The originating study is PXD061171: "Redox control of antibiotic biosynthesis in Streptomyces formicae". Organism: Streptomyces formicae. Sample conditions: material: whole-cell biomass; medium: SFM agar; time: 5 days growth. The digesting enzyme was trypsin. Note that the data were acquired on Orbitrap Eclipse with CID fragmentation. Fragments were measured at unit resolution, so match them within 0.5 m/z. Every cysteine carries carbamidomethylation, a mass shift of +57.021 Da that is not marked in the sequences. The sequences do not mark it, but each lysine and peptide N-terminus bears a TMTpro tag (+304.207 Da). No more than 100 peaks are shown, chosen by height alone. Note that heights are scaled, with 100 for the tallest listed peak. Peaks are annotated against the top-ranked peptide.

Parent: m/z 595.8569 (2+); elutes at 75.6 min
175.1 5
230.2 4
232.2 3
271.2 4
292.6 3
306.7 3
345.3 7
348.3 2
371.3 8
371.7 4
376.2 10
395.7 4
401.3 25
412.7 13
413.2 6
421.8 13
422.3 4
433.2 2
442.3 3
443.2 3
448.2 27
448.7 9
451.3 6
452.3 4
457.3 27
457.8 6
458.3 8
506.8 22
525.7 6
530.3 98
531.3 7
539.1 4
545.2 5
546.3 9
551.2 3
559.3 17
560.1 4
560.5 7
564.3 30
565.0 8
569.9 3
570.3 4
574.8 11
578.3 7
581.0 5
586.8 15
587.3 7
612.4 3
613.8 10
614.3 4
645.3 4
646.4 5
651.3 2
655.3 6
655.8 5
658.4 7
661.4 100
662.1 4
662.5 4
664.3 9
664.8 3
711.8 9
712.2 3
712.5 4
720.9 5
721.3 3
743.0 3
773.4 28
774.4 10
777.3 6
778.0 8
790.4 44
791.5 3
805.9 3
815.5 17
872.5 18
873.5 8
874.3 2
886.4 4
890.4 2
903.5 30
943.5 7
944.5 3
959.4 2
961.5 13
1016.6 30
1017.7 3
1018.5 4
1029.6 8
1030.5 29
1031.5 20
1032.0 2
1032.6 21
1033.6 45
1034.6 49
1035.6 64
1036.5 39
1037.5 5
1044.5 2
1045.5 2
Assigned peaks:
ion	m/z
y1	175.1
y2-NH3	271.2
a1	348.3
b1	376.2
y3	401.3
y4	530.3
y4 isotope	531.3
b3	546.3
precursor-H2O++	586.8
y5	645.3
b4	661.4
b5	790.4
b5 isotope	791.5
y7	815.5
b6	903.5
b7	1016.6
b7 isotope	1017.7
Call: AGLDELLR (almost certain)
Modified residues: only the fixed ones
Chemical formula: C46[13C]7H92N12[15N]2O16
Precursor error: +0.1 ppm
Bond coverage: 6 of 7
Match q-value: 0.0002
Protein: Transcriptional regulator, TetR family (KY5_1072, A0A291Q2V2)
Observed mass: 1189.699 Da
Residues the ladder does not order: G2-L3